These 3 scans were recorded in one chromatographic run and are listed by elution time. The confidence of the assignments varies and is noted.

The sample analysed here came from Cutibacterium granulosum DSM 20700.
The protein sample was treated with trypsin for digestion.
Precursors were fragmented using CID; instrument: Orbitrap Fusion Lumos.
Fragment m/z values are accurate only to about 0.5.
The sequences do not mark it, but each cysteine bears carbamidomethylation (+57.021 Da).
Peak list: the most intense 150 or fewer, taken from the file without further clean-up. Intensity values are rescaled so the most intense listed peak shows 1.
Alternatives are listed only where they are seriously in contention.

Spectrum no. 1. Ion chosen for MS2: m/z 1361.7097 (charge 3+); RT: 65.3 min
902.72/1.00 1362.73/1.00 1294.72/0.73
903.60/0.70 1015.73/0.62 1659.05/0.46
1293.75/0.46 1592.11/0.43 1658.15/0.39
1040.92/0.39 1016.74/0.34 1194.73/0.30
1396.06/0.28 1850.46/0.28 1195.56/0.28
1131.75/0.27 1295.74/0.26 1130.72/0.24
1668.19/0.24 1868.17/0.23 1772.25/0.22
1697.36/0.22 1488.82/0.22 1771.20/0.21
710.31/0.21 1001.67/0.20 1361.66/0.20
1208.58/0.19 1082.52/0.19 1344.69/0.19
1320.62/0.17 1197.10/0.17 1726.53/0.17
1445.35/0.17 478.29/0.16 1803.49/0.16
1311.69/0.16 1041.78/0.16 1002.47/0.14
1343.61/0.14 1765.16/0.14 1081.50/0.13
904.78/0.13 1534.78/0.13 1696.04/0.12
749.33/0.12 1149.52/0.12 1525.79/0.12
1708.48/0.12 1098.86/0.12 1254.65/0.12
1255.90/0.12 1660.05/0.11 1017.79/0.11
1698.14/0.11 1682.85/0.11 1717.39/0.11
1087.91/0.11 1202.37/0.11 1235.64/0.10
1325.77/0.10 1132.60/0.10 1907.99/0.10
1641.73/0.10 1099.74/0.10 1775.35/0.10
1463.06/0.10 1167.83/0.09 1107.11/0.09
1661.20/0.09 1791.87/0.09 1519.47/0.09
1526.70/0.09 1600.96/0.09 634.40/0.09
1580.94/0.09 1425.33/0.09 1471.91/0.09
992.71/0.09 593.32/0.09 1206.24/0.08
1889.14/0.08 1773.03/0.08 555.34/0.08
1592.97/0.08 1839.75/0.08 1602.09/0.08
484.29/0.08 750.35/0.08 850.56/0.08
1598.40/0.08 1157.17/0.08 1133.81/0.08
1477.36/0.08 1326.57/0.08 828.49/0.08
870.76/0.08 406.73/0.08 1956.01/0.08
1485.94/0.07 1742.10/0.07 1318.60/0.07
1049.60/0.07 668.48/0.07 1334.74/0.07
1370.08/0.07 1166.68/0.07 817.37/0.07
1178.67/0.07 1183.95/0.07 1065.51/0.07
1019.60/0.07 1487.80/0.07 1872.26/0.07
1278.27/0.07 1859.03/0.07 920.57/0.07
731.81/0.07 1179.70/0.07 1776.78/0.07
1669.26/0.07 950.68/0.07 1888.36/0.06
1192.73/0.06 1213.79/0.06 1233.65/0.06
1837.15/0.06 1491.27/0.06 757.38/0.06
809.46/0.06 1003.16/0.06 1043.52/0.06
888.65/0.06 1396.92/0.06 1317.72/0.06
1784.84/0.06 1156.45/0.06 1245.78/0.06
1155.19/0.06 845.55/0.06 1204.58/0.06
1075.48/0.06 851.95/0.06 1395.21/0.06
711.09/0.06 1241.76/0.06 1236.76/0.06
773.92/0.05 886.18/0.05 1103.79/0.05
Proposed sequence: VLHGAGVDTCAIVPAHCEDPLVIGLQN[Deamidated]DDIPHLAVPIR
Reliability: 65%
Other possibilities: VLHGAGVDTCAIVPAHCEDPLVIGLQ[Deamidated]NDDIPHLAVPIR [25%]
Precursor neutral mass: 4082.107 Da
Peak assignments, taking the likeliest candidate: 478.29 (b5), 484.29 (y4), 555.34 (y5), 634.40 (b7), 668.48 (y6), 749.33 (b8), 850.56 (b9), 902.72 (y8), 903.60 (y8 13C), 992.71 (y18++ or b10-H2O), 1015.73 (y9), 1016.74 (y9 13C), 1040.92 (y19++), 1081.50 (b11), 1098.86 (y20++), 1107.11 (b21++), 1130.72 (y10), 1194.73 (b12), 1195.56 (b12 13C), 1241.76 (b24++), 1245.78 (y11), 1293.75 (b13), 1311.69 (y23++), 1396.06 (y25++), 1445.35 (y26++), 1471.91 (y13-NH3), 1477.36 (b28++), 1488.82 (y13), 1534.78 (b29++), 1580.94 (b16-H2O), 1659.05 (y15), 1660.05 (y15 13C), 1668.19 (y30++), 1708.48 (b32++), 1765.16 (b33++), 1775.35 (y32++), 1803.49 (y33++)

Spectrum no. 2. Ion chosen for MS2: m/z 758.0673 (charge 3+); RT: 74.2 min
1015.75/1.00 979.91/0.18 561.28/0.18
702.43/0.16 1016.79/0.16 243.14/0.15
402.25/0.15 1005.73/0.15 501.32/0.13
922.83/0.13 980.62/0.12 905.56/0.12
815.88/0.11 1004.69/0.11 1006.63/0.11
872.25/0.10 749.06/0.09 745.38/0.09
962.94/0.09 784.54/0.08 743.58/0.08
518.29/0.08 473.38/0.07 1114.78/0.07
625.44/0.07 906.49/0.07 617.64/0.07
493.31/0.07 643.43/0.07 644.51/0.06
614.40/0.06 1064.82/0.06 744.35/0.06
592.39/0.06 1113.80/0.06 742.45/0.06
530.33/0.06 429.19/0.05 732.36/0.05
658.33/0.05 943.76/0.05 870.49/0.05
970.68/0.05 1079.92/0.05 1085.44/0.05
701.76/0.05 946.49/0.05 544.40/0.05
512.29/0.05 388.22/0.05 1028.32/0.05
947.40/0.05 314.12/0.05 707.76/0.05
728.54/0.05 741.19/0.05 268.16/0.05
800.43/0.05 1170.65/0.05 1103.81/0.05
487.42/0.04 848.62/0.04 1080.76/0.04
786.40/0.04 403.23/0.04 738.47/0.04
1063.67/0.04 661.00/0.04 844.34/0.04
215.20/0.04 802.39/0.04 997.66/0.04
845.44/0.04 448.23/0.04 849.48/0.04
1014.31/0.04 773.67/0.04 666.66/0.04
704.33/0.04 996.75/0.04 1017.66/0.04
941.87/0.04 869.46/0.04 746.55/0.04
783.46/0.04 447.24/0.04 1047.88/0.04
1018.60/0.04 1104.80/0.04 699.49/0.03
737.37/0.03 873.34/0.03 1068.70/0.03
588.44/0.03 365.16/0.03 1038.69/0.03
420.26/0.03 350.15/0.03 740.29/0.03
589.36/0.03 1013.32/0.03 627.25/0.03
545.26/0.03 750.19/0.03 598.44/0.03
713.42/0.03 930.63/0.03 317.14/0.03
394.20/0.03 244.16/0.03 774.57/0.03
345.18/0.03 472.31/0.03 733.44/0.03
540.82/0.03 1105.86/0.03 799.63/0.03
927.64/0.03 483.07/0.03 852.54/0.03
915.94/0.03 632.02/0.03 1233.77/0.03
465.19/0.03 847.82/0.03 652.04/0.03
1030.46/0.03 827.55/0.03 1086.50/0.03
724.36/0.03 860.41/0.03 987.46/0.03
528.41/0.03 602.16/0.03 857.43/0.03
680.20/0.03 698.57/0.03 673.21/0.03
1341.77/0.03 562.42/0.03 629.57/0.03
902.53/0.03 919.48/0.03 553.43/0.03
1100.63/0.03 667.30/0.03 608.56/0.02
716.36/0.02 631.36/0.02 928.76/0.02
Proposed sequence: LEADTLILAVGQ[Deamidated]EADTSFLHK
Reliability: 85%
Mass error: +7.3 ppm | Cleavages seen: 9 of 20 | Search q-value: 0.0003 | Precursor neutral mass: 2271.180 Da | Order not fixed by the main ion series: L1-E2, A9-D15, F18-K21
Peak assignments: 243.14 (b2), 314.12 (b3), 429.19 (b4), 530.33 (b5), 544.40 (y4), 631.36 (y5), 702.43 (y13++), 732.36 (y6), 733.44 (y6 13C), 815.88 (y15++), 869.46 (b8), 872.25 (y16++), 922.83 (y17++), 979.91 (y18++), 1015.75 (y19++)

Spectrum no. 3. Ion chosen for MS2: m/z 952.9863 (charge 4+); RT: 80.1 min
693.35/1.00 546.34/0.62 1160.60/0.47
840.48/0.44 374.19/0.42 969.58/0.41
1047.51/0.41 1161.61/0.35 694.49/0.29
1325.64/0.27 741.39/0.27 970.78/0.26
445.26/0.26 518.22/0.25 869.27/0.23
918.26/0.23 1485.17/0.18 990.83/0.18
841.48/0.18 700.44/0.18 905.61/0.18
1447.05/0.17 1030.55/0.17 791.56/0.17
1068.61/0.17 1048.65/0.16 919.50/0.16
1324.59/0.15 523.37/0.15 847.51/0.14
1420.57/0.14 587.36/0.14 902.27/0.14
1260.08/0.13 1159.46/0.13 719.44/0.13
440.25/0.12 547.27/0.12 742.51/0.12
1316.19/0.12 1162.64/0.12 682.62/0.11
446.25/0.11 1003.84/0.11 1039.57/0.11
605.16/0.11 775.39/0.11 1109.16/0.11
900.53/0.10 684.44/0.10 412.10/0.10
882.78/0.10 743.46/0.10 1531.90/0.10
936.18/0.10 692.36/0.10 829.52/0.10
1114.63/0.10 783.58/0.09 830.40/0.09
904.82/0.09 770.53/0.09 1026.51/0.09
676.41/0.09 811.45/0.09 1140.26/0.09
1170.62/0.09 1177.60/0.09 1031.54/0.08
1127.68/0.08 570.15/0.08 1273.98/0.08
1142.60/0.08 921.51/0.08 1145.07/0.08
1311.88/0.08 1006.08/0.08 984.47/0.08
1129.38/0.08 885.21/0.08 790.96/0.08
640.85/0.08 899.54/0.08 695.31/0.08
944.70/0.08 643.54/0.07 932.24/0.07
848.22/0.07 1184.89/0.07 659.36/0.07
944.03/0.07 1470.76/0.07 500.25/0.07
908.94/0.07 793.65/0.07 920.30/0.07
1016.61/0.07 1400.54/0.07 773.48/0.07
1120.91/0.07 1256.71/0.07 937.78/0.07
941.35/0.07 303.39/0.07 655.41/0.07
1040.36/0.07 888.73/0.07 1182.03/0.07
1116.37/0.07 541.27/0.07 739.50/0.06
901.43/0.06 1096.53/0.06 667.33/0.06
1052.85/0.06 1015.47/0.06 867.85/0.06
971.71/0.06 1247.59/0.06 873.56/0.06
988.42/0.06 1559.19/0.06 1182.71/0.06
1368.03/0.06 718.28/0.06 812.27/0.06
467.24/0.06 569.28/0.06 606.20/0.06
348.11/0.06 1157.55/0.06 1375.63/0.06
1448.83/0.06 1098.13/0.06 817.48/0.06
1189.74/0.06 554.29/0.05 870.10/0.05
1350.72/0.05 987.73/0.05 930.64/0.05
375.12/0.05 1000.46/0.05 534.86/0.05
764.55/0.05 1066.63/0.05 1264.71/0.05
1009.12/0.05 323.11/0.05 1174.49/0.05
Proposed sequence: SAVMESIEAEIPLVVCITEGVPVKDTAEFFTAAQR with an M+1 precursor
Reliability: 75%
Precursor neutral mass: 3807.916 Da (M+1 peak)
Peak assignments: 374.19 (y3), 375.12 (y3 13C), 445.26 (y4), 500.25 (b5-H2O), 518.22 (b5), 546.34 (y5), 547.27 (y5 13C), 587.36 (b6-H2O), 676.41 (y6-NH3), 693.35 (y6), 694.49 (y6 13C), 700.44 (b7-H2O), 718.28 (b7), 840.48 (y7), 841.48 (y7 13C), 847.51 (b8), 900.53 (b9-H2O), 901.43 (b9-H2O 13C), 921.51 (b17++ or y25+++), 969.58 (y8), 1047.51 (b10), 1048.65 (b10 13C), 1114.63 (b21++), 1142.60 (b11-H2O), 1160.60 (b11), 1161.61 (b11 13C), 1256.71 (y11), 1420.57 (b27++)